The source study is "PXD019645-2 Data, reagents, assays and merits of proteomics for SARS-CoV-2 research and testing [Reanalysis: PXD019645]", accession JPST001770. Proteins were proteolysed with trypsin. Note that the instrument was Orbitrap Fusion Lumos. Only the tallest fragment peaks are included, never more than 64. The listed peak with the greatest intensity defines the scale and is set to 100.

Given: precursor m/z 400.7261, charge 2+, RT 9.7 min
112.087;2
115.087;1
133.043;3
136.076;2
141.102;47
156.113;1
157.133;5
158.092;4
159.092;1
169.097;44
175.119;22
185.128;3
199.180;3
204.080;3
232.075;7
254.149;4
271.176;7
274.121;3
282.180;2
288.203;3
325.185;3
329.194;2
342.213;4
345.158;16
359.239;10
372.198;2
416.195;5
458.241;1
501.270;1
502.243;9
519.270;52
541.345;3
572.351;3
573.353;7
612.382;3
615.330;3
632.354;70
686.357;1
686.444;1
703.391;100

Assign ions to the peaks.
175.119: y1 +R, 288.203: y2 +L, 519.270: y4 +AC[Carbamidomethyl], 632.354: y5 +L, 703.391: y6 +A, 169.097: b2 +PA, 282.180: b3 +L, 158.092: y1-NH3, 271.176: y2-NH3, 502.243: y4-NH3, 615.330: y5-NH3, 686.357: y6-NH3, 141.102: a2, 157.133: AL-CO internal, 185.128: AL internal, 204.080: AC[Carbamidomethyl]-CO internal, 232.075: AC[Carbamidomethyl] internal, 274.121: C[Carbamidomethyl]L internal, 345.158: LAC[Carbamidomethyl] internal, 416.195: ALAC[Carbamidomethyl] internal, 458.241: LAC[Carbamidomethyl]L internal, 112.087: imm R-NH3, 133.043: imm C(cam)

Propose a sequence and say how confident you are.
PALAC[Carbamidomethyl]LR
Confidence: fairly high, 85%
Could also be: PALC[Carbamidomethyl]ALR - very low, 10%
Two adjacent residues could be the other way round.

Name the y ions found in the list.
y1, y2, y4, y5 and y6.

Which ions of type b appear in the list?
b2 and b3.